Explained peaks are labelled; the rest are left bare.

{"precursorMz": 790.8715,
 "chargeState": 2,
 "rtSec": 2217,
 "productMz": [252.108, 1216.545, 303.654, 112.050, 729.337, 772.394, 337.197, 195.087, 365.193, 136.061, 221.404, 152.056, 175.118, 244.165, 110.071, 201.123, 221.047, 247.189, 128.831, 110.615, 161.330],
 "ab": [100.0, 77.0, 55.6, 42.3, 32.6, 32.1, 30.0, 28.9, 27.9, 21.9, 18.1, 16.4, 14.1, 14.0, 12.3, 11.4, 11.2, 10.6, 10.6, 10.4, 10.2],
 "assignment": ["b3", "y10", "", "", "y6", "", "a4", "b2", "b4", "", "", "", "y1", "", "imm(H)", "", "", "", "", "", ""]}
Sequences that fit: {"GHGIPFQDGHSC(cam)LR": "very likely, 90%"}
PTMs: carbamidomethylation on C12
Calculated mass: 1579.7314 Da
Precursor error: -1.9 ppm
Bond coverage: 5 of 13
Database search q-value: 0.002
Organism: Homo sapiens
Observed mass: 1579.728 Da
Order not shown by the fragments: G1-H2, P5-D8, G9-L13

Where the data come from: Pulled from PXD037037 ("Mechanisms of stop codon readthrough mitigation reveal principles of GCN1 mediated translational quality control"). Species listed for the study: Caenorhabditis elegans and Homo sapiens. The proteins underwent trypsin digestion. Which instrument and fragmentation? Q Exactive HF and HCD.